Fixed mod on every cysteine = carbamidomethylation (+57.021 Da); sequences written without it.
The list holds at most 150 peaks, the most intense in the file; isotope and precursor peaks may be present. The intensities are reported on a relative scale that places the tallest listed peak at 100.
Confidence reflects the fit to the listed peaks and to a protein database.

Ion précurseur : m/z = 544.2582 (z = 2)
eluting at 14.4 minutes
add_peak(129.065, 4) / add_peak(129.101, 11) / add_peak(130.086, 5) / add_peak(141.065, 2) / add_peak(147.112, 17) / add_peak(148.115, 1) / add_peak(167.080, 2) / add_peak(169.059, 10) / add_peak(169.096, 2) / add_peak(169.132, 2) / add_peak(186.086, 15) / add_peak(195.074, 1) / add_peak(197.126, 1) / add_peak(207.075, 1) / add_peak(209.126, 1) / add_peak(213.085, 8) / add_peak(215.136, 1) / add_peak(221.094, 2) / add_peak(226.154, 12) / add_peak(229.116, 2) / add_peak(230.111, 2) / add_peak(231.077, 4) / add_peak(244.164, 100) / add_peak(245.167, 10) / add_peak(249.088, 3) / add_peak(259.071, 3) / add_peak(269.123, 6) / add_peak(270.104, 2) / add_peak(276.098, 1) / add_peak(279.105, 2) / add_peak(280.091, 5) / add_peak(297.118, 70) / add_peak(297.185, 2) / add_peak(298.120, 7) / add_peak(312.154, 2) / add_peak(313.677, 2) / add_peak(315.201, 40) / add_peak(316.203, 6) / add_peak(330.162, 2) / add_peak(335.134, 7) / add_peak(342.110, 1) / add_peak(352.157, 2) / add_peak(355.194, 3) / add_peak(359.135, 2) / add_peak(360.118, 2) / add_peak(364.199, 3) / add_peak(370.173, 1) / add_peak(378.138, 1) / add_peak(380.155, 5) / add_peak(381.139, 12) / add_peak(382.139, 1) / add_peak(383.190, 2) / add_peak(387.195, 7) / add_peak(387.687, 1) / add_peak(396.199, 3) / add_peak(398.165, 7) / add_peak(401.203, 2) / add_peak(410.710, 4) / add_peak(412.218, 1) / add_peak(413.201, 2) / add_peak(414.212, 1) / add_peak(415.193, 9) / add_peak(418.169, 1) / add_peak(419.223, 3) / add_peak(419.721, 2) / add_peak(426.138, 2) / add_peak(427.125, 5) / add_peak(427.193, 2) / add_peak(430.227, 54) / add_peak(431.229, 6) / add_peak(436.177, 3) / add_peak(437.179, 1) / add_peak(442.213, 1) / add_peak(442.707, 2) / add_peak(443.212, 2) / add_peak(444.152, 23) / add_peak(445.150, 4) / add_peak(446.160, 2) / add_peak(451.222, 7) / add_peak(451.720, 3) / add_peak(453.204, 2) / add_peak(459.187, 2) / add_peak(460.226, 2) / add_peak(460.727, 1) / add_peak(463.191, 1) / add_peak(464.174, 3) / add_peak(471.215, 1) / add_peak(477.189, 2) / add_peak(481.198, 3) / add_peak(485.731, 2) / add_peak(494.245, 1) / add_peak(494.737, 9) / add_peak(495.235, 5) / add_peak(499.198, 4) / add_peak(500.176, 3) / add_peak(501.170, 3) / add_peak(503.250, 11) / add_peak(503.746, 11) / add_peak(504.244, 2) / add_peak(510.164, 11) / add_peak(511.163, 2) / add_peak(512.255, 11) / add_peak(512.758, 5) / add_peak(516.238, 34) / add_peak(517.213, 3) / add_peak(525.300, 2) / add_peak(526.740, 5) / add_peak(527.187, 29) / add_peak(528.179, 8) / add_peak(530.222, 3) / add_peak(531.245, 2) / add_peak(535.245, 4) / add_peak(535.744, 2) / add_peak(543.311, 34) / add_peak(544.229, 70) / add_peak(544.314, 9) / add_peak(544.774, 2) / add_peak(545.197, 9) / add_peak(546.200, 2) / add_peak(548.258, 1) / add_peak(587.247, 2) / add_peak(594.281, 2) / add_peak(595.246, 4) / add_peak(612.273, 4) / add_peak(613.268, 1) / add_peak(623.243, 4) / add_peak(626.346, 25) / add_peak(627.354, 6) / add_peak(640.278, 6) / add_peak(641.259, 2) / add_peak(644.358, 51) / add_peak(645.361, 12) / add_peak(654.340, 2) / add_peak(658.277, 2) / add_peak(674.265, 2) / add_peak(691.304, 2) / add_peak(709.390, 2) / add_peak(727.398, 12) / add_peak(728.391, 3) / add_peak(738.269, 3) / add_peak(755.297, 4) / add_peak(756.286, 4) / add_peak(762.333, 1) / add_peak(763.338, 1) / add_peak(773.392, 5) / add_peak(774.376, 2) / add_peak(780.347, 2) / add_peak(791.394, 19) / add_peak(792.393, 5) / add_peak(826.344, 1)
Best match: (-18.01)-EGQM(+15.99)TIDAPK, favoured, 75%
Neutral mass: 1086.502 Da
Matched peaks:
147.112 → y1
244.164 → y2
315.201 → y3
430.227 → y4
644.358 → y6
791.394 → y7
396.199 → y7^2
460.226 → y8^2
169.059 → b2
297.118 → b3
444.152 → b4
658.277 → b6
129.101 → y1-H2O
130.086 → y1-NH3
226.154 → y2-H2O
412.218 → y4-H2O
413.201 → y4-NH3
525.300 → y5-H2O
626.346 → y6-H2O
313.677 → y6-H2O^2
727.398 → y7-CH4SO
364.199 → y7-CH4SO^2
387.195 → y7-H2O^2
387.687 → y7-NH3^2
451.222 → y8-H2O^2
279.105 → b3-H2O
280.091 → b3-NH3
380.155 → b4-CH4SO
426.138 → b4-H2O
427.125 → b4-NH3
481.198 → b5-CH4SO
527.187 → b5-H2O
594.281 → b6-CH4SO
640.278 → b6-H2O
641.259 → b6-NH3
755.297 → b7-H2O
756.286 → b7-NH3
780.347 → b8-CH4SO
141.065 → a2
269.123 → a3
512.255 → prec-CH4SO^2
535.245 → prec-H2O^2
169.096 → internal AP
186.086 → internal GQ
197.126 → internal TI-H2O
215.136 → internal TI
221.094 → internal M(+15.99)T-CO
229.116 → internal ID
231.077 → internal M(+15.99)T-H2O
249.088 → internal M(+15.99)T
276.098 → internal QM(+15.99)
312.154 → internal TID-H2O
330.162 → internal TID
401.203 → internal TIDA
148.115 → y1+i
245.167 → y2+i
298.120 → b3+i
316.203 → y3+i
431.229 → y4+i
451.720 → y8-H2O^2+i
460.727 → y8^2+i
512.758 → prec-CH4SO^2+i
535.744 → prec-H2O^2+i
627.354 → y6-H2O+i
645.361 → y6+i
792.393 → y7+i

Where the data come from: The sample was sourced from Caenorhabditis elegans. Recorded for this sample: material: embryos; treatment: heat stress (26 °C); extract: GFP-Trap immunoprecipitation. Peptides were generated by digestion with trypsin. Instrument used: Orbitrap Exploris 480. Fragmentation used: HCD.